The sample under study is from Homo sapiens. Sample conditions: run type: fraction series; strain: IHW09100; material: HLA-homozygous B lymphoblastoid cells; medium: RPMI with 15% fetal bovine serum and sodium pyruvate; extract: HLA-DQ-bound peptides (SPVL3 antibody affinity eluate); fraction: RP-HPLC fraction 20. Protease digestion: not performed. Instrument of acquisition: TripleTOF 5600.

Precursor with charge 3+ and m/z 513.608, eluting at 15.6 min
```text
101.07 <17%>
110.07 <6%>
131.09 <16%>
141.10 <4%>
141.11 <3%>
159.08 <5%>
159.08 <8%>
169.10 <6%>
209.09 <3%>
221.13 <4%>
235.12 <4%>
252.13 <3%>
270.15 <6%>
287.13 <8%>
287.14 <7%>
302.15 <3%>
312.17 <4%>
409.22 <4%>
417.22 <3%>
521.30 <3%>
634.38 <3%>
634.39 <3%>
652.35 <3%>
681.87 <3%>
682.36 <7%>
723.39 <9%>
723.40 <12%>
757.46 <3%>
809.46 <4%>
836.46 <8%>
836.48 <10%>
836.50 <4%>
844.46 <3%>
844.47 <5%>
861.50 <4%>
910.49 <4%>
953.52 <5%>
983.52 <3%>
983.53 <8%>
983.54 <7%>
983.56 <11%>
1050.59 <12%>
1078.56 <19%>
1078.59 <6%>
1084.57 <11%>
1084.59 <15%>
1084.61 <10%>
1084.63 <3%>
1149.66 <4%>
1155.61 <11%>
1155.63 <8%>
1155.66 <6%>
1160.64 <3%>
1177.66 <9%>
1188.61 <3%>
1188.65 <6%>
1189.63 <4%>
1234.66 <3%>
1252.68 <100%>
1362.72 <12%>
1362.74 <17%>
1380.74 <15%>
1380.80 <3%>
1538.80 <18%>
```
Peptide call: SAQPATFLARSPHVG, probability 99%
Modified residues: none; Elemental formula: C68H107N21O20; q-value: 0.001; Source protein: Progranulin (GRN, P28799); Protein positions: 501-515; Protein's organism: Homo sapiens; Measured neutral mass: 1537.802 Da
Fragment ions:
141.10 int. PA-CO
159.08 b2+
169.10 int. PA
235.12 int. PH
252.13 int. PAT-H2O
270.15 int. PAT
287.13 b3+
312.17 y3+
409.22 y4+
652.35 y6+
681.87 y13-H2O++
682.36 y13-NH3++
723.39 y7+
836.48 y8+
983.54 y9+
1084.59 y10+
1155.63 y11+
1234.66 y12-H2O+
1252.68 y12+
1362.72 y13-H2O+
1380.74 y13+
1538.80 p+